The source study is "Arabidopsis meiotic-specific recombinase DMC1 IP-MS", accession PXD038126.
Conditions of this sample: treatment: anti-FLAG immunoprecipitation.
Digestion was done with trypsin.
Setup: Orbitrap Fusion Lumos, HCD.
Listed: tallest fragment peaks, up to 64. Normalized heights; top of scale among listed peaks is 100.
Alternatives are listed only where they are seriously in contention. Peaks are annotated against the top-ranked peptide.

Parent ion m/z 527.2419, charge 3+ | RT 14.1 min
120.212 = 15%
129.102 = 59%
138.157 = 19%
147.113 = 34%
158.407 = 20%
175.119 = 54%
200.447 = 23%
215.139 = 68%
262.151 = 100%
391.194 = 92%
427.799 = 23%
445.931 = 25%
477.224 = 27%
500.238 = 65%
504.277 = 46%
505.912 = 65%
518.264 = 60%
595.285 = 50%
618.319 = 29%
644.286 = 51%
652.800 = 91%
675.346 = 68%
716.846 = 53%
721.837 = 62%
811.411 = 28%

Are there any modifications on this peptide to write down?
Yes. Present: oxidation on M1.

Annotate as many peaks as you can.
y(1)+ +R at 175.119, y(2)+ +S at 262.151, y(3)+ +E at 391.194, y(4)+ +L at 504.277, y(5)+ +N at 618.319, y(6)+ +G at 675.346, y(10)++ at 595.285, y(11)++ +D at 652.800, y(12)++ +K at 716.846, y(11)-NH3++ at 644.286, parent-CH4SO+++ at 505.912

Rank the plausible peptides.
1. M[Oxidation]KDRENDGNLESR, almost certain, 99%

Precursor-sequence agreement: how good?
The deviation from the calculated m/z of 527.2425 is -1.1 ppm.

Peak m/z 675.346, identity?
The signal at m/z 675.346 corresponds to y(6)+, namely the last 6 residues (GNLESR), charge 1+.

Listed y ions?
y1, y2, y3, y4, y5, y6, y10, y11 and y12.